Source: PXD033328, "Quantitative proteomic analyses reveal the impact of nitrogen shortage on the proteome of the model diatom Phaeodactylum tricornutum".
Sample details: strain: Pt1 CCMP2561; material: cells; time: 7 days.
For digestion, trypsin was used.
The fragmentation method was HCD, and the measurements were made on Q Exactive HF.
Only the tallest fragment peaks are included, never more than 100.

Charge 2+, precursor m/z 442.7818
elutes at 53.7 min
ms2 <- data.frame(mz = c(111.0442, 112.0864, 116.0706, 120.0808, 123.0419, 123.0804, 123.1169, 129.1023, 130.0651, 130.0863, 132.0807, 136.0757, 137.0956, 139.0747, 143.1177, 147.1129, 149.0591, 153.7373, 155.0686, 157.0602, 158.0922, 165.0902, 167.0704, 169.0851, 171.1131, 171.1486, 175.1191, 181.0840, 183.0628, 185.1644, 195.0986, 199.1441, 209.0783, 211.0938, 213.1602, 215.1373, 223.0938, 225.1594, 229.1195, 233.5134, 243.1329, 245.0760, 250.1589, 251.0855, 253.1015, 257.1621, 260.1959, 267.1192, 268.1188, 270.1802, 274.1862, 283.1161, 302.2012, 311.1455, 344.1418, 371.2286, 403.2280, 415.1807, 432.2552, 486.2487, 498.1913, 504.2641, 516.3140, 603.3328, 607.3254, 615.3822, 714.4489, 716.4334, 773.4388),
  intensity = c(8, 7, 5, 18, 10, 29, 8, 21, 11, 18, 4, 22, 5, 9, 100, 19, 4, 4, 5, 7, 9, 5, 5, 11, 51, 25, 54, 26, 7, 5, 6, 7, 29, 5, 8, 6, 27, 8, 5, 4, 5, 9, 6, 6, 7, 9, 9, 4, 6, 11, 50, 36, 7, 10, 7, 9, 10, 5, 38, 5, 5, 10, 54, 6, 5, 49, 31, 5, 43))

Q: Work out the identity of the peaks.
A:
- 175.12: y1
- 274.19: y2
- 403.23: y3
- 516.31: y4
- 615.38: y5
- 714.45: y6
- 171.11: b2
- 270.18: b3
- 158.09: y1-NH3
- 257.16: y2-NH3
- 143.12: a2
- 112.09: imm. R-NH3

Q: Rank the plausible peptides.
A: GIVVLEVR
Confidence: very strong, 99%

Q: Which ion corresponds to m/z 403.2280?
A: m/z 403.2280 is assigned as y3, that is, the last 3 residues (EVR), charge 1+.

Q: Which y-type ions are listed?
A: y1, y2, y3, y4, y5 and y6.

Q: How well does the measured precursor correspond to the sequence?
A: Calculation gives m/z 442.7818, hence an error of -0.1 ppm.